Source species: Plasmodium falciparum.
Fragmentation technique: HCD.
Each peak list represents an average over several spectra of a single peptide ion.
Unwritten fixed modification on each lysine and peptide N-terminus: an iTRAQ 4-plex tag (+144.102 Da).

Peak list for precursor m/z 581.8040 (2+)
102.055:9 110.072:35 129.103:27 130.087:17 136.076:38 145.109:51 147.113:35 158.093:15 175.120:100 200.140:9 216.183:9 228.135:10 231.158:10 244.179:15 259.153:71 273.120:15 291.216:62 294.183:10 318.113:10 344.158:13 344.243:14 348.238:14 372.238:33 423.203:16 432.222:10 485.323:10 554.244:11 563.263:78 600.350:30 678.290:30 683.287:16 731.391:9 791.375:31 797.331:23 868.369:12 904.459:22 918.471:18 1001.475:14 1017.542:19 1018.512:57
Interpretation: NIIDMAADR, 99%
PTMs: only the fixed ones | Monoisotopic mass: 1161.5934 Da | Explained intensity: 54%
Interpreted peaks: 145.109 tag ion, 158.093 y1-NH3, 175.120 y1, 231.158 a1, 259.153 b1, 273.120 y2-NH3, 318.113 DMA internal, 344.158 y3-NH3, 344.243 a2, 372.238 b2, 432.222 y4, 485.323 b3, 563.263 y5, 600.350 b4, 678.290 y6, 731.391 b5, 791.375 y7, 904.459 y8